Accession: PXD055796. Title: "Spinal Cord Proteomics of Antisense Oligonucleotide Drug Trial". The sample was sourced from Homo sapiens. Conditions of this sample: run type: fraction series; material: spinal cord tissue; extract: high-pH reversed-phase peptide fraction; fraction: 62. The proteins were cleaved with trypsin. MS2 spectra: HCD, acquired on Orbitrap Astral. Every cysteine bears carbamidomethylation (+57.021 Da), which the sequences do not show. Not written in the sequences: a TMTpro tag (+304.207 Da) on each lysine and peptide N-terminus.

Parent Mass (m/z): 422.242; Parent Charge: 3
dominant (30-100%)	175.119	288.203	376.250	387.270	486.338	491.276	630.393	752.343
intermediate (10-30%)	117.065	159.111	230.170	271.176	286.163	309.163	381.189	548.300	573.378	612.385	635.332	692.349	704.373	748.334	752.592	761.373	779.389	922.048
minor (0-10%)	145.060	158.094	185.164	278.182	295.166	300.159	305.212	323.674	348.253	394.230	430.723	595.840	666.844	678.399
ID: ADGSGSVVLR
Confidence: 99%
Modifications: only the fixed ones
Formula: C47[13C]7H94N14[15N]2O18
Calculated monoisotopic mass: 1263.7108 Da
Backbone bonds with an ion: 9 of 9
Source protein: Prolow-density lipoprotein receptor-related protein 1 (LRP1, Q07954)
Protein positions: 1815-1824
Taxon: Homo sapiens
Residues the ladder does not order: none
Fragment assignments:
m/z 117.065: internal-GS-CO
m/z 145.060: internal-GS
m/z 158.094: y1-NH3+
m/z 175.119: y1+
m/z 271.176: y2-NH3+
m/z 278.182: y5-H2O++
m/z 288.203: y2+
m/z 305.212: cleaved tag
m/z 348.253: a1+
m/z 376.250: b1+
m/z 387.270: y3+
m/z 486.338: y4+
m/z 491.276: b2+
m/z 548.300: b3+
m/z 573.378: y5+
m/z 612.385: y6-H2O+
m/z 630.393: y6+
m/z 635.332: b4+
m/z 692.349: b5+
m/z 761.373: b6-H2O+
m/z 779.389: b6+